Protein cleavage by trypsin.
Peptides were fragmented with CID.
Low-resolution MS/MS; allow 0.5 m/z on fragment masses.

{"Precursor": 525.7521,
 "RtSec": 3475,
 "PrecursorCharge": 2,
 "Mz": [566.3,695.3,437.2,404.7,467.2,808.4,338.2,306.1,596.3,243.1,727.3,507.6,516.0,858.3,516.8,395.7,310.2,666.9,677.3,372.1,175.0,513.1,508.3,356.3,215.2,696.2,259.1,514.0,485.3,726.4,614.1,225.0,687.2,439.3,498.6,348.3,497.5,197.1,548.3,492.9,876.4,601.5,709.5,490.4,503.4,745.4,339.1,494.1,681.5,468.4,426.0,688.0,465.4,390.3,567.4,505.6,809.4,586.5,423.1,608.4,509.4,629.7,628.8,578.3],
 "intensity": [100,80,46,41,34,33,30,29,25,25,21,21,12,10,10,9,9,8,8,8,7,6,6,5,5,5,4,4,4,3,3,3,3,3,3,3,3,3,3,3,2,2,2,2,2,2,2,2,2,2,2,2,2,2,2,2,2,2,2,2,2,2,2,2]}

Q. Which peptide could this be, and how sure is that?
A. ELLEEMMR 99%

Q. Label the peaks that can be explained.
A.
y1: 175.0
a2: 215.2
b2: 243.1
y2: 306.1
b3-H2O: 338.2
y5++: 348.3
b3: 356.3
y6-H2O++: 395.7
y6++: 404.7
y3: 437.2
b4-H2O: 467.2
b4-H2O M+1: 468.4
b4: 485.3
y4-H2O: 548.3
y4: 566.3
y4 M+1: 567.4
b5-H2O: 596.3
y5-H2O: 677.3
y5: 695.3
y5 M+1: 696.2
b6-H2O: 727.3
b6: 745.4
y6: 808.4
y6 M+1: 809.4
b7-H2O: 858.3
b7: 876.4

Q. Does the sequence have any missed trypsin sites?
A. The peptide contains none.

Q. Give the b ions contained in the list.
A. b2, b3, b4, b6 and b7.

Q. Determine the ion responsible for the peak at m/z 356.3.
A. The ion b3 gives the peak at m/z 356.3; it corresponds to the first 3 residues (ELL), charge 1+.